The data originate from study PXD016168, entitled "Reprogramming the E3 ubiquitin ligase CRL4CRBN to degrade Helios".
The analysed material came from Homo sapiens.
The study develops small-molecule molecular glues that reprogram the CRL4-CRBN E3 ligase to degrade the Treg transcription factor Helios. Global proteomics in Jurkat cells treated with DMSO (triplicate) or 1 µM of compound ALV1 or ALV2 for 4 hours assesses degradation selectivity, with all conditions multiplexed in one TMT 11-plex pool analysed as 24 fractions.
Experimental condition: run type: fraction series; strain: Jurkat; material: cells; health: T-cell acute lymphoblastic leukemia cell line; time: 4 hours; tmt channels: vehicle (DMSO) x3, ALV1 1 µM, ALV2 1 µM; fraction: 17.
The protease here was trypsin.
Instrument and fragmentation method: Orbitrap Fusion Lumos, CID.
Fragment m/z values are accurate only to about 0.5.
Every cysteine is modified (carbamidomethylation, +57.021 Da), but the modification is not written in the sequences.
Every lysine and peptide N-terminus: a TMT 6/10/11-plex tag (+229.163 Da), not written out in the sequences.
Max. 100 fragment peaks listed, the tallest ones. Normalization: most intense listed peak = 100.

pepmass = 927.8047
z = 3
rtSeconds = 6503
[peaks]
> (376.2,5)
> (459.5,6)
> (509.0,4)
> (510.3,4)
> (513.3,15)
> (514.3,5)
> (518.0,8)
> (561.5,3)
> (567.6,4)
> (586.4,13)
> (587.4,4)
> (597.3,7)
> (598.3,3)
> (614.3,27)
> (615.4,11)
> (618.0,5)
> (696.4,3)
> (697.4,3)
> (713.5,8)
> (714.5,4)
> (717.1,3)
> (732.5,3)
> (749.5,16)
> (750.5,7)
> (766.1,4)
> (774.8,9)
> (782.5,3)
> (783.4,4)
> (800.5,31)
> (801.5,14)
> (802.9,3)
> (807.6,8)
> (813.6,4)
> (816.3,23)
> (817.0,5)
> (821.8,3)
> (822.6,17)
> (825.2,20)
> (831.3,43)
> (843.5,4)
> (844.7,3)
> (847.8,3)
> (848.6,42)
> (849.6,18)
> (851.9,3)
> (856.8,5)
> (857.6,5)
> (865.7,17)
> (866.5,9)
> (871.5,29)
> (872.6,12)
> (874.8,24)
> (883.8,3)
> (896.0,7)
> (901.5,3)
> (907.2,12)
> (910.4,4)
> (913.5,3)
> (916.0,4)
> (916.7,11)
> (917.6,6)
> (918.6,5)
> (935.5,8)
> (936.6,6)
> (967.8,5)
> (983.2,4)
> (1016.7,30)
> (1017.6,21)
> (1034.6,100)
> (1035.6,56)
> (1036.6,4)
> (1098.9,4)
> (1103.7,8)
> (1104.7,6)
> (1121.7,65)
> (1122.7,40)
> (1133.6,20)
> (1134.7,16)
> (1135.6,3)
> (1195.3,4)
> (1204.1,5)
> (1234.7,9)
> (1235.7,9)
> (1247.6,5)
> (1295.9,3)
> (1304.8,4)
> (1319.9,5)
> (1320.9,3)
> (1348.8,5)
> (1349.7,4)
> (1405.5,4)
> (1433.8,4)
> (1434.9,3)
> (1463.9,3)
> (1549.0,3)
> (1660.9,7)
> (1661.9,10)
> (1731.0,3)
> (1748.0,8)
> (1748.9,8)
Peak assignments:
1034.6,y9 or b7
1121.7,b8
831.3,y15++
848.6,b5
1122.7,b8 isotope
800.5,y7
1016.7,b7-H2O or y9-H2O
871.5,y8
614.3,y5
874.8,b14++ or y16++
1133.6,y10
825.2,b13++
849.6,b5 isotope
865.7,b14-H2O++ or y16-H2O++
1134.7,y10 isotope
749.5,b4
513.3,y4
801.5,y7 isotope
586.4,b3
872.6,y8 isotope
615.4,y5 isotope
774.8,b12++
1234.7,y11
1235.7,y11 isotope
1748.0,b14 or y16
1103.7,b8-H2O
935.5,b6
713.5,y6
1660.9,y15
597.3,y5-NH3
750.5,b4 isotope
936.6,b6 isotope
376.2,y3
1348.8,y12
514.3,y4 isotope
1319.9,b10
967.8,y18++
618.0,y11++
714.5,y6 isotope
1433.8,b11
1349.7,y12 isotope
587.4,b3 isotope
1434.9,b11 isotope
598.3,y5-NH3 isotope
1320.9,b10 isotope
Call: NLEYVSVSPTNNTVYASVTHSNR
Estimated probability: 0.99
Chemical formula: C117[13C]4H190N33[15N]O41
Theoretical neutral mass: 2780.3932 Da
Precursor error: -0.3 ppm
Bond coverage: 15 of 22
Protein: SLAM family member 6 (SLAMF6, Q96DU3)
Position in protein: 271-293
Taxon: Homo sapiens
Stretches of unproven order: N1-E3, V7-S8, P9-T10, V14-Y15, S21-R23